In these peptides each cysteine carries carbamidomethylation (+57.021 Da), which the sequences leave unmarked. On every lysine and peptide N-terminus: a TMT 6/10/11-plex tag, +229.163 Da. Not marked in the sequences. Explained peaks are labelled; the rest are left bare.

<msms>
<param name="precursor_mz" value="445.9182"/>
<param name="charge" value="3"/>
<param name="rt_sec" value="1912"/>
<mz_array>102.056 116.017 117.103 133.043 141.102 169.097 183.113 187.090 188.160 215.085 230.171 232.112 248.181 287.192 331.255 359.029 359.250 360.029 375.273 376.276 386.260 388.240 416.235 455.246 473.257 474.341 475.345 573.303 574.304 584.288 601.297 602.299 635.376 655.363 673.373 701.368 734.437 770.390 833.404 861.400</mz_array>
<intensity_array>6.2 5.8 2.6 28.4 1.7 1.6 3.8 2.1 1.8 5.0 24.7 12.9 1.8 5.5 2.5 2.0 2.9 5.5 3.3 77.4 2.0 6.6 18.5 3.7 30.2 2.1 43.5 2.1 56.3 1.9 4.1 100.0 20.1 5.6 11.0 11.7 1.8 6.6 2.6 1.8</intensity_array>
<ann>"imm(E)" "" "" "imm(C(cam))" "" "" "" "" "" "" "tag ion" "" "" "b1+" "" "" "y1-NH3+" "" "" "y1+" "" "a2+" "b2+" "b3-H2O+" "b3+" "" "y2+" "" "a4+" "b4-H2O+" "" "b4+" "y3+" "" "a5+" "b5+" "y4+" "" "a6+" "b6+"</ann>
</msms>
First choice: GEGEVCVK (99%)
Modified residues: only the fixed ones | Elemental formula: C51[13C]8H100N12[15N]2O18S | Matched intensity: 86% | Protein's organism: Mus musculus | Residues the ladder does not order: none

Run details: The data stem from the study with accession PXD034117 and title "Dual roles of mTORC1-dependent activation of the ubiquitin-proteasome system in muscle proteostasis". Organism: Mus musculus. Recorded for this sample: material: skeletal muscle. The digesting enzyme was trypsin. These spectra were measured on Q Exactive HF.